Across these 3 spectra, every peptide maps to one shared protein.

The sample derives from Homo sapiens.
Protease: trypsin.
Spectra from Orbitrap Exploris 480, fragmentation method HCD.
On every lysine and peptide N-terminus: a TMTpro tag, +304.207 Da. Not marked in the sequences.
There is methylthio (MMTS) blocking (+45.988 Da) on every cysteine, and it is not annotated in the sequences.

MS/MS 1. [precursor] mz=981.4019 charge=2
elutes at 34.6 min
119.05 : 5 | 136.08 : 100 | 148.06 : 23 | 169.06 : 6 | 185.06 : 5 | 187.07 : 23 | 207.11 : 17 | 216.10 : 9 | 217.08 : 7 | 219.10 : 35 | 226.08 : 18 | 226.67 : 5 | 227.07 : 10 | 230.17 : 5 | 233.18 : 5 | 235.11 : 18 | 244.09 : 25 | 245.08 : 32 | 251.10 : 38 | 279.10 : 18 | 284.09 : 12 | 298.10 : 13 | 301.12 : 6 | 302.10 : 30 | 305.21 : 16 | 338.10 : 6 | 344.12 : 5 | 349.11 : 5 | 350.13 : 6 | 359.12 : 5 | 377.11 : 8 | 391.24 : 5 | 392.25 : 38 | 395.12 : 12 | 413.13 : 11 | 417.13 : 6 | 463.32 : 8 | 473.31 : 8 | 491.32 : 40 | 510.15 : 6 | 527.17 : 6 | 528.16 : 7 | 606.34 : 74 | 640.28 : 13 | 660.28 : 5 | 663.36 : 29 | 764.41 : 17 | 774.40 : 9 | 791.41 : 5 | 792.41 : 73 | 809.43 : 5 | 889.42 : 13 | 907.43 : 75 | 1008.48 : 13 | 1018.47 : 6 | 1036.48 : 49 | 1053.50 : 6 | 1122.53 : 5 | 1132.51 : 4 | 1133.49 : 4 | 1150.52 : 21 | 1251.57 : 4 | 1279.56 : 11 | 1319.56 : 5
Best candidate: SVDGEDENEGEDYAE (almost certain, 99%)
Fragment annotation:
119.05 : 5 (n/a) | 136.08 : 100 (Y immonium) | 148.06 : 23 (y1) | 169.06 : 6 (internal GE-H2O) | 185.06 : 5 (n/a) | 187.07 : 23 (internal GE) | 207.11 : 17 (internal YA-CO) | 216.10 : 9 (internal EN-CO) | 217.08 : 7 (internal ED-CO) | 219.10 : 35 (y2) | 226.08 : 18 (internal EN-H2O) | 226.67 : 5 (n/a) | 227.07 : 10 (internal ED-H2O) | 230.17 : 5 (n/a) | 233.18 : 5 (n/a) | 235.11 : 18 (internal YA) | 244.09 : 25 (internal EN) | 245.08 : 32 (internal ED) | 251.10 : 38 (internal DY-CO) | 279.10 : 18 (internal DY) | 284.09 : 12 (internal DGE-H2O) | 298.10 : 13 (n/a) | 301.12 : 6 (internal NEG) | 302.10 : 30 (internal DGE) | 305.21 : 16 (tag ion) | 338.10 : 6 (n/a) | 344.12 : 5 (n/a) | 349.11 : 5 (n/a) | 350.13 : 6 (internal DYA) | 359.12 : 5 (internal DEN) | 377.11 : 8 (n/a) | 391.24 : 5 (n/a) | 392.25 : 38 (b1) | 395.12 : 12 (n/a) | 413.13 : 11 (n/a) | 417.13 : 6 (internal DGED) | 463.32 : 8 (a2) | 473.31 : 8 (b2-H2O) | 491.32 : 40 (b2) | 510.15 : 6 (n/a) | 527.17 : 6 (n/a) | 528.16 : 7 (n/a) | 606.34 : 74 (b3) | 640.28 : 13 (n/a) | 660.28 : 5 (n/a) | 663.36 : 29 (b4) | 764.41 : 17 (a5) | 774.40 : 9 (b5-H2O) | 791.41 : 5 (n/a) | 792.41 : 73 (b5) | 809.43 : 5 (n/a) | 889.42 : 13 (b6-H2O) | 907.43 : 75 (b6) | 1008.48 : 13 (a7) | 1018.47 : 6 (b7-H2O) | 1036.48 : 49 (b7) | 1053.50 : 6 (n/a) | 1122.53 : 5 (a8) | 1132.51 : 4 (b8-H2O) | 1133.49 : 4 (b8-NH3) | 1150.52 : 21 (b8) | 1251.57 : 4 (a9) | 1279.56 : 11 (b9) | 1319.56 : 5 (b10-NH3)

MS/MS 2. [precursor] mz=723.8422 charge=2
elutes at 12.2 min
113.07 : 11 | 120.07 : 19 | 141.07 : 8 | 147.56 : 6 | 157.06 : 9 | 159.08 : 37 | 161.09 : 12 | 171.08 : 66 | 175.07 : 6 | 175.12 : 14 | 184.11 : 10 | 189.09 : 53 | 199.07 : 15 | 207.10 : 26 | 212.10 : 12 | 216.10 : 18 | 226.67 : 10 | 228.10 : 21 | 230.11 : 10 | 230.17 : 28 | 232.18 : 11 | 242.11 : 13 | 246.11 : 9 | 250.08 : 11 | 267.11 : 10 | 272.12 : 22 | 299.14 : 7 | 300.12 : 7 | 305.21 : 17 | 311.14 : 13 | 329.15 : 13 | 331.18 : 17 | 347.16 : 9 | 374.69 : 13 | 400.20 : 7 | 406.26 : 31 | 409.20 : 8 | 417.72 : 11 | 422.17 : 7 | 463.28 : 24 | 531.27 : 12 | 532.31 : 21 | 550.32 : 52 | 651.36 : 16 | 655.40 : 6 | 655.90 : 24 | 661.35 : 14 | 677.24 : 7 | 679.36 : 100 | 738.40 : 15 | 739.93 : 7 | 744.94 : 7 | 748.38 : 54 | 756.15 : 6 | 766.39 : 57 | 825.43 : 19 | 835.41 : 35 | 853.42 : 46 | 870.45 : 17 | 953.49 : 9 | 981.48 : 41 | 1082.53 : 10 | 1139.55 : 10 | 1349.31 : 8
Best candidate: TGSESSQTGTST (almost certain, 99%)
Fragment annotation:
113.07 : 11 (n/a) | 120.07 : 19 (y1) | 141.07 : 8 (internal TG-H2O) | 147.56 : 6 (n/a) | 157.06 : 9 (internal SS-H2O) | 159.08 : 37 (internal TG) | 161.09 : 12 (n/a) | 171.08 : 66 (n/a) | 175.07 : 6 (internal SS) | 175.12 : 14 (n/a) | 184.11 : 10 (n/a) | 189.09 : 53 (y2-H2O) | 199.07 : 15 (n/a) | 207.10 : 26 (y2) | 212.10 : 12 (internal QT-H2O) | 216.10 : 18 (internal SQ) | 226.67 : 10 (n/a) | 228.10 : 21 (internal GTS-H2O) | 230.11 : 10 (internal QT) | 230.17 : 28 (n/a) | 232.18 : 11 (n/a) | 242.11 : 13 (n/a) | 246.11 : 9 (internal GTS) | 250.08 : 11 (n/a) | 267.11 : 10 (n/a) | 272.12 : 22 (n/a) | 299.14 : 7 (n/a) | 300.12 : 7 (n/a) | 305.21 : 17 (tag ion) | 311.14 : 13 (n/a) | 329.15 : 13 (n/a) | 331.18 : 17 (n/a) | 347.16 : 9 (y4-H2O) | 374.69 : 13 (n/a) | 400.20 : 7 (n/a) | 406.26 : 31 (b1) | 409.20 : 8 (n/a) | 417.72 : 11 (n/a) | 422.17 : 7 (n/a) | 463.28 : 24 (b2) | 531.27 : 12 (n/a) | 532.31 : 21 (b3-H2O) | 550.32 : 52 (b3) | 651.36 : 16 (a4) | 655.40 : 6 (n/a) | 655.90 : 24 (n/a) | 661.35 : 14 (b4-H2O) | 677.24 : 7 (n/a) | 679.36 : 100 (b4) | 738.40 : 15 (a5) | 739.93 : 7 (n/a) | 744.94 : 7 (n/a) | 748.38 : 54 (b5-H2O) | 756.15 : 6 (n/a) | 766.39 : 57 (b5) | 825.43 : 19 (a6) | 835.41 : 35 (b6-H2O) | 853.42 : 46 (b6) | 870.45 : 17 (n/a) | 953.49 : 9 (a7) | 981.48 : 41 (b7) | 1082.53 : 10 (b8) | 1139.55 : 10 (b9) | 1349.31 : 8 (n/a)

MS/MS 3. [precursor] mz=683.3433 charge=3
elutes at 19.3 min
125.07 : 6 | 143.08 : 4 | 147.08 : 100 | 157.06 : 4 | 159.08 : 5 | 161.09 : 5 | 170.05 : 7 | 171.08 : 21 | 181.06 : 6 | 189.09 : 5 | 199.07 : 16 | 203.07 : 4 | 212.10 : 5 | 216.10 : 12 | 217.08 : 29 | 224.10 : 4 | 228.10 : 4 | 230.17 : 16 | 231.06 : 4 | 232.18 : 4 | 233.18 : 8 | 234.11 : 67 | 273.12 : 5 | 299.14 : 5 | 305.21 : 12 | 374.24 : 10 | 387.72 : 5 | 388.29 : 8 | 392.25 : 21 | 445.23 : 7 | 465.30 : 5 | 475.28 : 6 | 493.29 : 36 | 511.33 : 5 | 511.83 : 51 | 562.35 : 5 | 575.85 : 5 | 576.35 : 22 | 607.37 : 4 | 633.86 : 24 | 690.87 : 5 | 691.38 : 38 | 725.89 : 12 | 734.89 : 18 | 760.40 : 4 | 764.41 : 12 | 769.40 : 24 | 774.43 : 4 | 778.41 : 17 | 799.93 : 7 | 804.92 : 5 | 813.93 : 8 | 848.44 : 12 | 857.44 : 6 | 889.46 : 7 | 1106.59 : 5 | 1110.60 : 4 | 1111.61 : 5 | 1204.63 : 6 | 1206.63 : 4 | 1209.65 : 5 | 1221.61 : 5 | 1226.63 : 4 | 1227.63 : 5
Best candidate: STPKEDDSSASTSQ (almost certain, 99%)
Fragment annotation:
125.07 : 6 (n/a) | 143.08 : 4 (n/a) | 147.08 : 100 (y1) | 157.06 : 4 (n/a) | 159.08 : 5 (internal SA) | 161.09 : 5 (internal ST-CO) | 170.05 : 7 (n/a) | 171.08 : 21 (internal ST-H2O) | 181.06 : 6 (n/a) | 189.09 : 5 (internal ST) | 199.07 : 16 (n/a) | 203.07 : 4 (internal DS) | 212.10 : 5 (n/a) | 216.10 : 12 (y2-H2O) | 217.08 : 29 (y2-NH3) | 224.10 : 4 (n/a) | 228.10 : 4 (n/a) | 230.17 : 16 (n/a) | 231.06 : 4 (internal DD) | 232.18 : 4 (n/a) | 233.18 : 8 (n/a) | 234.11 : 67 (y2) | 273.12 : 5 (n/a) | 299.14 : 5 (n/a) | 305.21 : 12 (tag ion) | 374.24 : 10 (n/a) | 387.72 : 5 (n/a) | 388.29 : 8 (n/a) | 392.25 : 21 (b1) | 445.23 : 7 (n/a) | 465.30 : 5 (a2) | 475.28 : 6 (b2-H2O) | 493.29 : 36 (b2) | 511.33 : 5 (n/a) | 511.83 : 51 (b4²⁺) | 562.35 : 5 (a3) | 575.85 : 5 (n/a) | 576.35 : 22 (b5²⁺) | 607.37 : 4 (n/a) | 633.86 : 24 (b6²⁺) | 690.87 : 5 (n/a) | 691.38 : 38 (b7²⁺) | 725.89 : 12 (b8-H2O²⁺) | 734.89 : 18 (b8²⁺) | 760.40 : 4 (n/a) | 764.41 : 12 (n/a) | 769.40 : 24 (b9-H2O²⁺) | 774.43 : 4 (internal PKED) | 778.41 : 17 (b9²⁺) | 799.93 : 7 (n/a) | 804.92 : 5 (b10-H2O²⁺) | 813.93 : 8 (b10²⁺) | 848.44 : 12 (b11-H2O²⁺) | 857.44 : 6 (b11²⁺) | 889.46 : 7 (internal PKEDD) | 1106.59 : 5 (n/a) | 1110.60 : 4 (n/a) | 1111.61 : 5 (n/a) | 1204.63 : 6 (n/a) | 1206.63 : 4 (n/a) | 1209.65 : 5 (n/a) | 1221.61 : 5 (n/a) | 1226.63 : 4 (n/a) | 1227.63 : 5 (n/a)

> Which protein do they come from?
Eukaryotic translation initiation factor 4B (EIF4B, P23588).

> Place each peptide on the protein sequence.
STPKEDDSSASTSQ (340-353), TGSESSQTGTST (420-431), SVDGEDENEGEDYAE (597-611).

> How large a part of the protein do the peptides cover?
Covered: 41 of 611 residues = 7%.